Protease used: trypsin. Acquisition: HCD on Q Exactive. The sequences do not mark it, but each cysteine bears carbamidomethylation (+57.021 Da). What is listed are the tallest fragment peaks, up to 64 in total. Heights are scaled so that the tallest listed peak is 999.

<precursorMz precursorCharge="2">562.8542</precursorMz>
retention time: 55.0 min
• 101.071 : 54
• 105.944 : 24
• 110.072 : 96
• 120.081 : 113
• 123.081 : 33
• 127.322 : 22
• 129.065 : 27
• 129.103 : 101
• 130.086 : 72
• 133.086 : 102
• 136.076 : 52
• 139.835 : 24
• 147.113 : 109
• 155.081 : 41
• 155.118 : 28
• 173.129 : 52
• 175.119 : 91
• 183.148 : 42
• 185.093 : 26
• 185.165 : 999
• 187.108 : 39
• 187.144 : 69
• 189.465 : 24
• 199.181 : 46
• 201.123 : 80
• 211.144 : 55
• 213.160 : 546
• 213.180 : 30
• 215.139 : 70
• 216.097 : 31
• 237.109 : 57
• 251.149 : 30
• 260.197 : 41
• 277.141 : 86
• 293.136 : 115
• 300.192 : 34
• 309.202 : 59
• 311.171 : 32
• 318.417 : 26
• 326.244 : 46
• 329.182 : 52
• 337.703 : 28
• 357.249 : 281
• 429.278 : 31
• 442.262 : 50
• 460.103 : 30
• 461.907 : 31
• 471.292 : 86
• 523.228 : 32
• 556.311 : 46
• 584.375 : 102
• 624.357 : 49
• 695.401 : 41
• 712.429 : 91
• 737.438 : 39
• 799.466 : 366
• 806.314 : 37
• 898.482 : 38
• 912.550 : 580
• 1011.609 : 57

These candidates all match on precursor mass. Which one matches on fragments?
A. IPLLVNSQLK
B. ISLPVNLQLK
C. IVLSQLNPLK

Answer: C
Matched ions (b and y): 4 for A, 4 for B and 11 for C.

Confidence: firm, 99%
Explained peaks: {"imm. Q": 101.071, "y1-H2O": 129.103, "y1-NH3": 130.086, "y1": 147.113, "internal LS-CO": 173.129, "internal PL-CO": 183.148, "a2": 185.165, "internal LS": 201.123, "internal PL": 211.144, "b2": 213.160, "internal SQ": 216.097, "y2": 260.197, "internal VLS": 300.192, "internal LSQ-H2O": 311.171, "b3": 326.244, "internal LSQ": 329.182, "y3": 357.249, "internal LSQL": 442.262, "y4": 471.292, "y5": 584.375, "y6": 712.429, "y7": 799.466, "y8": 912.550, "y9": 1011.609}